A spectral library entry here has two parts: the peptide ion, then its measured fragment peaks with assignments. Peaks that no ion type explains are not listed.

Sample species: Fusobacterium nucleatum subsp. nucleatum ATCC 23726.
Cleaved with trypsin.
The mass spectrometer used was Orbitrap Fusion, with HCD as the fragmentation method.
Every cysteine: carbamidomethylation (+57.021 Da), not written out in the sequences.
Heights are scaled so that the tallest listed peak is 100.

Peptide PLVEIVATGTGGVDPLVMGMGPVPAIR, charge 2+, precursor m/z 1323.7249
175.1191 7 y(1)
183.1495 25 a(2)
185.1652 3 internal LV-CO
197.1288 2 internal PV
201.1238 2 internal VE-CO
211.1445 49 b(2)
213.0875 3 internal DP
213.1602 5 internal LV
215.1393 3 internal EI-CO
229.1188 12 internal VE
243.1346 5 internal EI
254.1506 2 internal GPV
268.1664 2 internal VPA
282.1819 3 internal PAI
282.2183 3 a(3)
288.2039 2 y(2)
294.1820 3 internal PVP
310.2133 34 b(3)
312.1561 3 internal VDP
324.1922 3 internal LVE-H2O
326.1719 3 internal DPL
342.2032 18 internal LVE
381.2506 3 internal VPAI
411.2615 13 a(4)
413.2406 3 internal EIVA
421.2461 6 b(4)-H2O
425.2404 1 internal VDPL
439.2565 91 b(4)
441.2686 4 internal VEIV
455.2867 2 internal LVEI
456.2940 21 y(4)
524.3455 16 a(5)
534.3294 3 b(5)-H2O
552.3406 44 b(5)
651.4092 17 b(6)
692.4041 3 y(7)-NH3
694.4507 3 a(7)
709.4374 15 y(7)
722.4471 8 b(7)
805.4859 2 b(8)-H2O
823.4918 2 b(8)
840.4783 3 y(8)
897.4988 17 y(9)
1011.5159 2 y(10)-NH3
1028.5400 19 y(10)
1127.6083 6 y(11)
1240.6956 1 y(12)
1320.7217 2 y(13)-NH3
1337.7451 100 y(13)
1435.7510 2 y(14)-NH3
1452.7705 12 y(14)
1551.8398 3 y(15)
1608.8616 5 y(16)
1609.8645 5 y(16) isotope
1665.8832 11 y(17)
1766.9321 6 y(18)
1823.9526 13 y(19)
1924.9967 8 y(20)
1978.0134 2 y(21)-H2O
1996.0359 9 y(21)
1997.0382 12 y(21) isotope
Confidence: 99%

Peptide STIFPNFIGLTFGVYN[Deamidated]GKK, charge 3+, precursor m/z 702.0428
161.0921 22 a(2)
171.0765 18 b(2)-H2O
184.1081 9 internal PN-CO
186.1239 12 internal GK
187.1442 10 internal TI-CO
189.0871 34 b(2)
212.1031 84 internal PN
215.1390 5 internal TI
217.1338 6 internal FP-CO
233.1651 24 internal IF-CO
234.1239 11 internal NF-CO
245.1287 8 internal FP
261.1600 7 internal IF
262.1188 9 internal NF
275.2086 7 y(2)
284.1609 76 b(3)-H2O
301.1514 9 internal N[Deamidated]GK
302.1714 16 b(3)
306.1455 6 internal TFG
318.1817 5 internal FIG
332.2299 43 y(3)
359.1721 100 internal FPN
375.2033 4 internal NFI
405.2147 4 internal TFGV
429.2452 8 y(4)-H2O
432.2246 5 internal NFIG
447.2571 42 y(4)
464.2146 10 internal YN[Deamidated]GK
472.2561 16 internal IFPN
506.2405 12 internal FPNF
529.2788 10 internal PNFIG
610.3208 44 y(5)
642.3611 6 internal PNFIGL
709.3890 12 y(6)
766.4110 45 y(7)
828.4442 10 y(15) 2+
902.4743 5 b(8)-H2O
913.4792 34 y(8)
996.5104 5 y(9)-H2O
1014.5272 44 y(9)
1127.6115 11 y(10)
1166.6227 16 y(11)-H2O
1184.6320 74 y(11)
1297.7175 24 y(12)
1444.7831 8 y(13)
1445.7914 8 y(13) isotope
1558.8217 4 y(14)
Confidence: 99%